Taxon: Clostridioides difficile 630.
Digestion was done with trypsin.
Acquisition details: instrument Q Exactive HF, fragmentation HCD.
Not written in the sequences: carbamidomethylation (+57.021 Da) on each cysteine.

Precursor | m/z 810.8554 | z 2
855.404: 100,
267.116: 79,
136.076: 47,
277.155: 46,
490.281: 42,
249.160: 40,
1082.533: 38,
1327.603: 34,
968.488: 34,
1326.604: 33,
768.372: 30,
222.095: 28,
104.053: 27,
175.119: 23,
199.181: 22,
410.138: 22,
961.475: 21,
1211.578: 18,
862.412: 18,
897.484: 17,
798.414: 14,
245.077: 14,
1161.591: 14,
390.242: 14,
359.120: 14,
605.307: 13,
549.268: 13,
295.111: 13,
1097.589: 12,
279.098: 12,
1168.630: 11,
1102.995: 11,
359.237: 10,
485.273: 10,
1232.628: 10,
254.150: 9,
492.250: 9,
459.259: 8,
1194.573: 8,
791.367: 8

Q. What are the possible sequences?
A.
1. MYDENLSYDMALR	99%

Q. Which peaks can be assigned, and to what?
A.
Imm-M	104.053
Imm-Y	136.076
y1	175.119
int. DE	245.077
a2	267.116
int. YD	279.098
b2	295.111
int. DEN	359.120
y3	359.237
b3	410.138
y4	490.281
y5	605.307
y6	768.372
y7	855.404
y8	968.488
y9	1082.533
y10	1211.578
y11	1326.604
y11 iso1	1327.603
Likely also present: LYIASIVANQGPTM(+15.99)K/2 at m/z 811.43, with b2 277.155, b3 390.242, y4 492.250, y5 549.268, y7 791.367, y8 862.412, y9 961.475, y11 1161.591, y12 1232.628